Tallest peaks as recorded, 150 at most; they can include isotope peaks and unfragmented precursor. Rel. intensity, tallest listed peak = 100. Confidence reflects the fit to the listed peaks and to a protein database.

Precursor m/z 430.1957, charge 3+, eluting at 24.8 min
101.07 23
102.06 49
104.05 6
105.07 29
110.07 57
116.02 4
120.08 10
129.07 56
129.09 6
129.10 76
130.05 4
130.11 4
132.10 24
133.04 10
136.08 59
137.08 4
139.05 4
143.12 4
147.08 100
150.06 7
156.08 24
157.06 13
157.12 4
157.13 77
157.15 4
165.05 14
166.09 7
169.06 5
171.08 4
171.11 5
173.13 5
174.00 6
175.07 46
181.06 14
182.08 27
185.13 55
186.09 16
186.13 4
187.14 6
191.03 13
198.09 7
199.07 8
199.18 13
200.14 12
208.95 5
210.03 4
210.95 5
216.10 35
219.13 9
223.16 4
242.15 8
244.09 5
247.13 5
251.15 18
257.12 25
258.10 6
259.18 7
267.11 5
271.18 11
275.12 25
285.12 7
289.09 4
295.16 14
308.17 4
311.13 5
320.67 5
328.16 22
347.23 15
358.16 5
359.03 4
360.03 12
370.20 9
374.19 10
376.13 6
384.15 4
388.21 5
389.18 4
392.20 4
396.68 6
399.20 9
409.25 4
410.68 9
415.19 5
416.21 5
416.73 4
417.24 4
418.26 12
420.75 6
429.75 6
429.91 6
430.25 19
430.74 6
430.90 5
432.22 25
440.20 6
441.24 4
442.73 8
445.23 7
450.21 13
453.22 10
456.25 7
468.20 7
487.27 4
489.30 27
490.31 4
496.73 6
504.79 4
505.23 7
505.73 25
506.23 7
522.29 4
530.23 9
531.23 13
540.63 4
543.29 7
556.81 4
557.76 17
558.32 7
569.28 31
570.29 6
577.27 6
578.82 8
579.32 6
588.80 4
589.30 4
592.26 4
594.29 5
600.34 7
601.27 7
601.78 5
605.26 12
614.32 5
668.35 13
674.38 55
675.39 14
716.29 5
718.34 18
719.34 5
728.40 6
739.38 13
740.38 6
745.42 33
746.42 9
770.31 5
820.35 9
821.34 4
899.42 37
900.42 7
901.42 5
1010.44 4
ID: SSSQC(+57.02)AVHHLY
Estimated confidence: very strong, 99%
Mods: carbamidomethylation on C5
Calculated monoisotopic mass: 1287.5666 Da
Mass error: -1.0 ppm
Matched intensity: 33%
Backbone bonds with an ion: 9 of 10
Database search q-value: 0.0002
Species: Homo sapiens
Precursor neutral mass: 1287.565 Da
Order taken from the database: S3-Q4
Peak labels: y1 at 182.08 | y2 at 295.16 | y3 at 432.22 | y4 at 569.28 | y5 at 668.35 | y6 at 739.38 | y6++ at 370.20 | y7 at 899.42 | y7++ at 450.21 | y9++ at 557.76 | y10++ at 601.27 | b2 at 175.07 | y8-NH3 at 1010.44 | y8-NH3++ at 505.73 | y10-H2O++ at 592.26 | b2-H2O at 157.06 | b3-H2O at 244.09 | a2 at 147.08 | int. AVH at 308.17 | int. VHH at 374.19 | int. SQC(+57.02) at 376.13 | int. HHL at 388.21 | int. AVHH at 445.23 | int. C(+57.02)AVH at 468.20 | int. VHHL at 487.27 | imm Q at 101.07 | imm H at 110.07 | imm C(cam) at 133.04 | imm Y at 136.08 | imm Y isotope at 137.08 | y8-NH3++ isotope at 506.23 | y4 isotope at 570.29 | y10++ isotope at 601.78 | y6 isotope at 740.38 | y7 isotope at 900.42 | y7 2nd isotope at 901.42

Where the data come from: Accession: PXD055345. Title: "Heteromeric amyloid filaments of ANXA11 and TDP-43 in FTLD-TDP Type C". The sample was sourced from Homo sapiens. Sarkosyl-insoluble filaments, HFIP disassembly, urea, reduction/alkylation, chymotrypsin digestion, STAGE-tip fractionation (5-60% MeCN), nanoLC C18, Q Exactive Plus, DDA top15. Experimental condition: material: prefrontal cortex, sarkosyl-insoluble filament extract; clinical group: FTLD-TDP type C; extract: sarkosyl-insoluble, chymotrypsin digest; fraction: 2. Protein digestion was performed with chymotrypsin. The mass spectrometer used was Q Exactive Plus, with HCD as the fragmentation method.